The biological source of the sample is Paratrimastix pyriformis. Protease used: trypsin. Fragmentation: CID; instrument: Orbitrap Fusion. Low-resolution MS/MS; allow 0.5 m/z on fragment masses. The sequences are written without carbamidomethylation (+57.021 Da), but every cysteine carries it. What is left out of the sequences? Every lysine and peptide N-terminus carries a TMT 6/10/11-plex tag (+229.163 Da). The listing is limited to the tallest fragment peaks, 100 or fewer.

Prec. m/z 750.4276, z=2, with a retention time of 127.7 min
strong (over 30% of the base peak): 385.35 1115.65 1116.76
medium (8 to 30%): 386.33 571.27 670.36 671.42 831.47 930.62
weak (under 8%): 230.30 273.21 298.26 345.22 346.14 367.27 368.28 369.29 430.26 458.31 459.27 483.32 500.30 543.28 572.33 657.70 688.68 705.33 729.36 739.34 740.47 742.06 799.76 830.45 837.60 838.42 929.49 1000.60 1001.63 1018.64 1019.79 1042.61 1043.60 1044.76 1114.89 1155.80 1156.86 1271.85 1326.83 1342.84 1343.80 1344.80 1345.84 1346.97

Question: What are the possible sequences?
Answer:
#1 DLLVCVADPLR - near certain, 99%

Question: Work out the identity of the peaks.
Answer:
385.35 y3
1115.65 b8
386.33 y3 13C
670.36 y6 or b4
571.27 y5 or b3
345.22 b1
458.31 b2
368.28 y3-NH3
1000.60 b7
459.27 b2 13C
367.27 y3-H2O
1042.61 y9
1155.80 y10
369.29 y3-NH3 13C
500.30 y4